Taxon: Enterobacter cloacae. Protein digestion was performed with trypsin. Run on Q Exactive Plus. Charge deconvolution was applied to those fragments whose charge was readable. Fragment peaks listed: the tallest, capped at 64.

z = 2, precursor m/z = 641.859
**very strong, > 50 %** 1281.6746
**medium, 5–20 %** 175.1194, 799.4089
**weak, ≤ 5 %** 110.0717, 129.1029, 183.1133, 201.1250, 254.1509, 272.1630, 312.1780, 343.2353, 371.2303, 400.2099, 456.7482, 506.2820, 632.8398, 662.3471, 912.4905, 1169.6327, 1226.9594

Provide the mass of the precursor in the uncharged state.
Neutral mass = 2 × (m/z − 1.00728) = 1281.703 Da.

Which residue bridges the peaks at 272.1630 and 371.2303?
The distance between the peaks is 99.0673, which fits the residue mass of valine (V), 99.0684.

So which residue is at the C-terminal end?
R = arginine.

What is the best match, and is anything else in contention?
ISAVIHTEKER
Estimated probability: 99%
Lower-ranked matches: none

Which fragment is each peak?
110.0717: immonium H, 175.1194: y1, 183.1133: b2-H2O, 201.1250: b2, 254.1509: b3-H2O, 272.1630: b3, 343.2353: a4, 371.2303: b4, 400.2099: y6++, 456.7482: y7++, 506.2820: y8++, 662.3471: y5, 799.4089: y6, 912.4905: y7, 1169.6327: y10

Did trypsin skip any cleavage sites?
The sequence shows 1: after K9.

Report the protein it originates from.
Exoribonuclease 2 (rnb, A0A7H8UG99), residues 60 to 70.